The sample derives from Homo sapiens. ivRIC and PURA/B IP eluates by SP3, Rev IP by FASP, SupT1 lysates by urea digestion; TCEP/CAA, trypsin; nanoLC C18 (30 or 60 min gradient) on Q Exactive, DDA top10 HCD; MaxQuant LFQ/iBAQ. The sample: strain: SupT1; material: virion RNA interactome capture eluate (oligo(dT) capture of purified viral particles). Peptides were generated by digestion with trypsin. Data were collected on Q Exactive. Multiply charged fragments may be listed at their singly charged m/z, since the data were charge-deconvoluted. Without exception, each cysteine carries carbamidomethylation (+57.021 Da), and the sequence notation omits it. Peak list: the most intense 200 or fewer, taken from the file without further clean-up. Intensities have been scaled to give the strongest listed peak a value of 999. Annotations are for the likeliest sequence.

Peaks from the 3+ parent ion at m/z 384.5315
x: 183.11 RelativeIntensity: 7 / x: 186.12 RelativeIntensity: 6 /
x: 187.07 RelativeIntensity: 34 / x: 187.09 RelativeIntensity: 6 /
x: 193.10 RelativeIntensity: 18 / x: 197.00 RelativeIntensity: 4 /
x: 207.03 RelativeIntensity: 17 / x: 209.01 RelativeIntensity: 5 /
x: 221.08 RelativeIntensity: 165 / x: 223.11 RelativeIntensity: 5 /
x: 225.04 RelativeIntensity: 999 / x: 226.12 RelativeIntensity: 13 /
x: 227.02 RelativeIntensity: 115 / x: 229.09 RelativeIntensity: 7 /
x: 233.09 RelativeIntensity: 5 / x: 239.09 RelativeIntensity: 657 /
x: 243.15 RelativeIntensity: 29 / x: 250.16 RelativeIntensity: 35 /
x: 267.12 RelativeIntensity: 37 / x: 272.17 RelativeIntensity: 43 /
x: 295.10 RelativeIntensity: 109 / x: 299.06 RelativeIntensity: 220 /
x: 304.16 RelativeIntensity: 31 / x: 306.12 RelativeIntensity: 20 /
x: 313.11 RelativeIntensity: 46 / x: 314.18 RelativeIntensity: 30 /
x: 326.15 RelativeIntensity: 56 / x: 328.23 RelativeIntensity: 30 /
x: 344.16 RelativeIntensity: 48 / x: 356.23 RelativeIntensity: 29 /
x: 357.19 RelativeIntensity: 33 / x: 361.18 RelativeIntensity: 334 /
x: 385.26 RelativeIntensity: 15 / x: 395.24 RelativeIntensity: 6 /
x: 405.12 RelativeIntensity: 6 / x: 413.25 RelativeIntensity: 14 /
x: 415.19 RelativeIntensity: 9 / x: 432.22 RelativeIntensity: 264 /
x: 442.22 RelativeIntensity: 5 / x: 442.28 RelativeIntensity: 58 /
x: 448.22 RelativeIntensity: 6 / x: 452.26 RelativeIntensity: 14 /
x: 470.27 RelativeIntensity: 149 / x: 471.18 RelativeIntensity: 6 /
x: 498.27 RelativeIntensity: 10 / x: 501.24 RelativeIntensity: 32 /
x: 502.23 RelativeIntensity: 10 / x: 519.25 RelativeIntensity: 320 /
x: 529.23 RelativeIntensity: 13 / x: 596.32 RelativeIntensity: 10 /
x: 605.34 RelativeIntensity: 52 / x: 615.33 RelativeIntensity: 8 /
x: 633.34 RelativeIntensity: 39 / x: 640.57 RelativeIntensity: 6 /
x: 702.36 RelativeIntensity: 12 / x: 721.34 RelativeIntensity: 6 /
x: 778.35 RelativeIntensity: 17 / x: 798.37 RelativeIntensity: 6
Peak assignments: 304.16: y2+ +ER | 448.22: y4+ +GS | 519.25: y5+ +A | 186.12: b2+ +GK | 243.15: b3+ +G | 314.18: b4+ +A | 413.25: b5+ +V | 470.27: b6+ +G | 633.34: b7+ +Y | 501.24: y5-H2O+ | 502.23: y5-NH3+ | 226.12: b3-NH3+ | 395.24: b5-H2O+ | 452.26: b6-H2O+ | 615.33: b7-H2O+ | 385.26: a5+ | 442.28: a6+
Sequence: GKGAVGYAGSER (confidence 65%) / GKGAVGAYGSER (confidence 5%) / another sequence or form (confidence 30%)